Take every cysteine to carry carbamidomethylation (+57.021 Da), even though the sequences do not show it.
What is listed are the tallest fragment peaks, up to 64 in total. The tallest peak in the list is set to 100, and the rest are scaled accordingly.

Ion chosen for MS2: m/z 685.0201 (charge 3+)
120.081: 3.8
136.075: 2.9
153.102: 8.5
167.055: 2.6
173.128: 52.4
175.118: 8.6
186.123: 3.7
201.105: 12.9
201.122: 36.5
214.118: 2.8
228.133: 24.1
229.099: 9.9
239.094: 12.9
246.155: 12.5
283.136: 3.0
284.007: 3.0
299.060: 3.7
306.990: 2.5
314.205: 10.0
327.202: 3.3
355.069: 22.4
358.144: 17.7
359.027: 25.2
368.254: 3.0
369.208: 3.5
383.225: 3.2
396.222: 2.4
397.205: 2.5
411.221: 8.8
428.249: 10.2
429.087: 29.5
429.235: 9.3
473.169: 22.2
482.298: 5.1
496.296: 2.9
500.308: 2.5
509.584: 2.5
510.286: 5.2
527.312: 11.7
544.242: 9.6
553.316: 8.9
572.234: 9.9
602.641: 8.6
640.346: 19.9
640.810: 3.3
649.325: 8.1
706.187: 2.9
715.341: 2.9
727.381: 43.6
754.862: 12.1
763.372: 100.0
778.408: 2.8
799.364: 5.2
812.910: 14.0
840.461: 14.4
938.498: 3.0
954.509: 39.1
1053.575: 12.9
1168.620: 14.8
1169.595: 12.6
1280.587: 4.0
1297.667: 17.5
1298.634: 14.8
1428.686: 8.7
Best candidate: SLLNVPMEDVNLSSGHIAR at M+1
Reliability: 0.90
Other candidates: none
Monoisotopic mass: 2051.0470 Da | Explained intensity: 69% | Precursor neutral mass: 2052.038 Da (M+1 peak) | Order taken from the database: S1-L2, E8-D9, H16-I17
Fragment ions:
173.13,a2
175.12,y1
186.12,internal NV-CO
201.11,internal PM-CO
201.12,b2
214.12,internal NV
228.13,internal LN
229.10,internal PM
246.16,y2
314.21,b3
327.20,internal LNV
358.14,internal PME
411.22,b4-NH3
428.25,b4
473.17,internal PMED
496.30,y4
510.29,b5-NH3
527.31,b5
553.32,y5
572.23,internal PMEDV
640.35,y6
640.81,y12-NH3++
649.33,y12++
727.38,y7
754.86,y14-NH3++
763.37,y14++
812.91,y15++
840.46,y8
954.51,y9
1053.58,y10
1428.69,y13

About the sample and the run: Source organism: Homo sapiens. Digestion enzyme: trypsin. Fragmentation = HCD.